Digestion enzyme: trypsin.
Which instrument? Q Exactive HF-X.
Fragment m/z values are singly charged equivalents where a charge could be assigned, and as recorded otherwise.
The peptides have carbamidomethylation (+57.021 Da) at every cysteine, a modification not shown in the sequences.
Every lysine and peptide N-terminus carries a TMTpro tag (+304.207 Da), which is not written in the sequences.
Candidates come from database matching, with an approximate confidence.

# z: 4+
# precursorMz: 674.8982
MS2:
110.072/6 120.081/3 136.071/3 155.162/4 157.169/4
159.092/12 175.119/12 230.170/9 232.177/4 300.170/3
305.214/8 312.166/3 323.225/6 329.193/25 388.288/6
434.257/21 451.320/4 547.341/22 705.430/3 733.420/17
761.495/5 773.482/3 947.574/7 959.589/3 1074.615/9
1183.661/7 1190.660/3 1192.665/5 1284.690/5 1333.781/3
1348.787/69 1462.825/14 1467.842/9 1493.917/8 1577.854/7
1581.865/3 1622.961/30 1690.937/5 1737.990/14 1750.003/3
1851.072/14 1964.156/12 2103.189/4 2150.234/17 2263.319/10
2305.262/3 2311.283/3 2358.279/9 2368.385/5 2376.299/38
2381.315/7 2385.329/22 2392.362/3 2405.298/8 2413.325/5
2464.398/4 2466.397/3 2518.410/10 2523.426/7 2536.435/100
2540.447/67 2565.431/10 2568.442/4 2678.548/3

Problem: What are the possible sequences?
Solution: ELWLIDENKWKPGR 99%

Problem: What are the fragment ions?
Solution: 175.12 y1, 329.19 y3, 761.50 y4, 947.57 y5, 1493.92 y7, 1622.96 y8, 1737.99 y9, 1851.07 y10, 1964.16 y11, 2150.23 y12, 2263.32 y13, 434.26 b1, 547.34 b2, 733.42 b3, 959.59 b5, 1074.62 b6, 1750.00 b9, 2368.39 b11, 312.17 y3-NH3, 705.43 a3, 1348.79 precursor^2, 159.09 W immonium, 305.21 intact tag

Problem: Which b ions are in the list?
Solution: b1, b2, b3, b5, b6, b9 and b11.